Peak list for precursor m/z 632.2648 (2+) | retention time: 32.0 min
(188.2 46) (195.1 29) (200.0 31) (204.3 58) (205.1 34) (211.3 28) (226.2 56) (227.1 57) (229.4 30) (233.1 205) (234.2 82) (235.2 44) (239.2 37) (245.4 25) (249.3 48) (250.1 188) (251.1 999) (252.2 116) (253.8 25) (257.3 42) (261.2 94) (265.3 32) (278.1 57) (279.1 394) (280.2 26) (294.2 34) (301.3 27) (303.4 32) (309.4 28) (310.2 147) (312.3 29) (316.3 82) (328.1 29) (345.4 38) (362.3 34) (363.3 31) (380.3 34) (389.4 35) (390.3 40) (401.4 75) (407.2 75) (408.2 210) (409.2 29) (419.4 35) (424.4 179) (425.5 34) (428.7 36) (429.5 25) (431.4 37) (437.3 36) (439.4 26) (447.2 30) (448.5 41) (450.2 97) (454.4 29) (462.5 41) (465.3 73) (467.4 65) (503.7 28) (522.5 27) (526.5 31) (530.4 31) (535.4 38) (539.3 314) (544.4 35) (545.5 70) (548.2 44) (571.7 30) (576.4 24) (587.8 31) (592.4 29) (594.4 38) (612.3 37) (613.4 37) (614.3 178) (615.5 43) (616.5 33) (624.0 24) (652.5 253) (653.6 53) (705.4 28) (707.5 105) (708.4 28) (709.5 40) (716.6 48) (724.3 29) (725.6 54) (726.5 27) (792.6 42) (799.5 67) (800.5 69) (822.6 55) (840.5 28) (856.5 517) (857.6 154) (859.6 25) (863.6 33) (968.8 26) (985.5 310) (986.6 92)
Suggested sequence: N(deam)YEGM(ox)IDNYK
Confidence: high, 98%
Modifications: deamidation on N1 and oxidation on M5
Intensity explained: 54%
Bond coverage: 7 of 9
Precursor neutral mass: 1262.515 Da
Fragment annotation:
a2	251.1
b2-H2O	261.2
b2	279.1
y2	310.2
y3-NH3	407.2
b3	408.2
b3 M+1	409.2
y3	424.4
y3 M+1	425.5
a4	437.3
b4-H2O	447.2
b4	465.3
y4	539.3
b5	612.3
y5	652.5
y5 M+1	653.6
b6-H2O	707.5
y6	799.5
y7	856.5
y7 M+1	857.6
y8	985.5
y8 M+1	986.6

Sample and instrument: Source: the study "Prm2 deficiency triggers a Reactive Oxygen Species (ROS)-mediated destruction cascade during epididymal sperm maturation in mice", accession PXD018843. The sample analysed here came from Mus musculus. Digested with trypsin. The fragmentation method was CID, and the measurements were made on LTQ Orbitrap Elite. Fragments were measured at unit resolution, so match them within 0.5 m/z.